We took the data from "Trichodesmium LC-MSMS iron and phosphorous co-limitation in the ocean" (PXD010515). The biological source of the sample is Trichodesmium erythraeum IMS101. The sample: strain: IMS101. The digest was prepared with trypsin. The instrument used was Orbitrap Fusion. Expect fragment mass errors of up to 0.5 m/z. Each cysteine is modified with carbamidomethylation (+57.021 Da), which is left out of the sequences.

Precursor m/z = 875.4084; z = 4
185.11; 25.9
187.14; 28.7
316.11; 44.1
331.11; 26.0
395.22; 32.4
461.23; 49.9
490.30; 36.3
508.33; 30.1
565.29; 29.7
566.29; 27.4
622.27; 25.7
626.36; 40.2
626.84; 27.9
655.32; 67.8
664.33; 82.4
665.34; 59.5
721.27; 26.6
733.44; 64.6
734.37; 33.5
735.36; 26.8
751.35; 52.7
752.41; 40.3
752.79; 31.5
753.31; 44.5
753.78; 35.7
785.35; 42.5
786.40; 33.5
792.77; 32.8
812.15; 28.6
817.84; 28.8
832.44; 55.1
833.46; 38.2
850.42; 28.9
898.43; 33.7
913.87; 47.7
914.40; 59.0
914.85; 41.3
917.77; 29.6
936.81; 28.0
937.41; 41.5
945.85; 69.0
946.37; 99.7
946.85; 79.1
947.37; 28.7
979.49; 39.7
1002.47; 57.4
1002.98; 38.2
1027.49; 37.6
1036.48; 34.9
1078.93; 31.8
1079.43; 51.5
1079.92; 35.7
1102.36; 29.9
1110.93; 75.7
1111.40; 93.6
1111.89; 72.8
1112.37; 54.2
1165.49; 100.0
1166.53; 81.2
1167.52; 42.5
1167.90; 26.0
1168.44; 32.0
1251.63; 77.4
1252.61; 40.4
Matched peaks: 187.14 (y2-NH3) | 395.22 (b4) | 461.23 (y5) | 490.30 (b10²⁺ or b5-H2O) | 508.33 (b5) | 565.29 (b6) | 655.32 (y7) | 664.33 (b7) | 751.35 (b8) | 817.84 (y16²⁺) | 832.44 (b9-H2O) | 850.42 (b9) | 917.77 (y18²⁺) | 936.81 (y19-H2O²⁺) | 945.85 (y19²⁺) | 979.49 (b10) | 1002.47 (y20²⁺) | 1027.49 (y10) | 1036.48 (b11) | 1102.36 (y22-NH3²⁺ or y22-H2O²⁺) | 1111.40 (y22²⁺) | 1165.49 (b12) | 1166.53 (b12 isotope) | 1167.90 (y23²⁺)
Proposed sequence: VAHSIGVSVEGELGCLGSLETGM[+15.9949]GDKEDGHGAEGK, confident
Molecular formula: C143H232N42O56S2 | Calculated mass: 3497.6039 Da | Explained intensity: 40% | Bond coverage: 17 of 34